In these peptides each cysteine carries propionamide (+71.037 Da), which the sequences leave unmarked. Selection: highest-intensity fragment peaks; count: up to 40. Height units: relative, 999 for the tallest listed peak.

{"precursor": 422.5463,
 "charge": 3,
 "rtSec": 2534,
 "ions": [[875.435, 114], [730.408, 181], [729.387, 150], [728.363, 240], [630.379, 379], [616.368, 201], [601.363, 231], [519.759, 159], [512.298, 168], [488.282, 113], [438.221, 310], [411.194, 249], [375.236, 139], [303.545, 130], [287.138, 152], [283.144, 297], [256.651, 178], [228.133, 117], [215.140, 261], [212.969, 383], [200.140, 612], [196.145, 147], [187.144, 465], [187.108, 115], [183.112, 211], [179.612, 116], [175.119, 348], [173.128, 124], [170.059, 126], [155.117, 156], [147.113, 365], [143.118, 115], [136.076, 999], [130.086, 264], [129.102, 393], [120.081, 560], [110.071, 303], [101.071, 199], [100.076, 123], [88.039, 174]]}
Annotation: 175.119 y1 +R; 375.236 y3 +VT; 512.298 y4 +H; 256.651 y4 2+; 728.363 y6 +TD; 875.435 y7 +F; 438.221 y7 2+; 519.759 y8 2+ +Y; 228.133 b2 +NL; 200.140 a2; 88.039 imm(D); 110.071 imm(H); 120.081 imm(F); 136.076 imm(Y)
Suggested sequence: NLYFTDHVTR
Posterior probability: 0.99
Mass error: -2.3 ppm
Backbone bonds with an ion: 6 of 9
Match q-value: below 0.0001
Taxon: Bos taurus
Stretches of unproven order: N1-L2, T5-D6, V8-T9

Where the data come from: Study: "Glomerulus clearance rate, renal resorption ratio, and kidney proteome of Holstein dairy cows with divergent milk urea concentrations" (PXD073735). The sample comes from Bos taurus. Recorded for this sample: strain: German Holstein; material: kidney cortex and medulla; medium: total mixed ration, 15% crude protein. The enzyme used for digestion was trypsin. The instrument used was Q Exactive HF.